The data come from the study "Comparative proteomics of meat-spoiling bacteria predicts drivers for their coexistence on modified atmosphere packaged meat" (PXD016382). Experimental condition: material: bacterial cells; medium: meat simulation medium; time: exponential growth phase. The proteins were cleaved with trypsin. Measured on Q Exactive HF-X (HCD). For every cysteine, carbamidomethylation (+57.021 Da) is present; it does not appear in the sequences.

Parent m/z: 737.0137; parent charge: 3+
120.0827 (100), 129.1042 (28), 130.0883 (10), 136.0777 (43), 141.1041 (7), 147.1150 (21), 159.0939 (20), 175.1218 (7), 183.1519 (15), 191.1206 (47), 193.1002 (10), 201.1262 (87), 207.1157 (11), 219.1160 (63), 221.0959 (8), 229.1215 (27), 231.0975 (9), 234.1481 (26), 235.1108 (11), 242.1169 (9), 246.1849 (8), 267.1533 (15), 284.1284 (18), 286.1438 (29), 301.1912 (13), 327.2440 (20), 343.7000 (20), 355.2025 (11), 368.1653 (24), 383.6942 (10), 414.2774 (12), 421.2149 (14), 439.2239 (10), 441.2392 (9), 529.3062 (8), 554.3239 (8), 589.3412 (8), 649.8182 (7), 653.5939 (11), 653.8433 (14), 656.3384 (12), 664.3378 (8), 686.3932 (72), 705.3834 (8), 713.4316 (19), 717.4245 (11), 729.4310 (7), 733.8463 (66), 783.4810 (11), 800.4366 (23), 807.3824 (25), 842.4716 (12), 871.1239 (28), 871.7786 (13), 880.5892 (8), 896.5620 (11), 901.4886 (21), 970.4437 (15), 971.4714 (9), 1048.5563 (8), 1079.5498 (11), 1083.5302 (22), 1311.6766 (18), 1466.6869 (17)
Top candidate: DIGYFFPDTDDAFKDIDSK
Confidence: 0.90
PTMs: none | Chemical formula: C101H141N21O35 | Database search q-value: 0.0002 | Protein: 2-C-methyl-D-erythritol 2,4-cyclodiphosphate synthase (ispF, A0A1D2JVB8) | Observed mass: 2208.019 Da
Fragment annotation: y1 at 147.1150; y2 at 234.1481; y6 at 705.3834; y13 at 1466.6869; y13^2 at 733.8463; y14^2 at 807.3824; b2 at 229.1215; b3 at 286.1438; y1-H2O at 129.1042; y1-NH3 at 130.0883; a2 at 201.1262; int. GYF at 368.1653; F immonium at 120.0827; Y immonium at 136.0777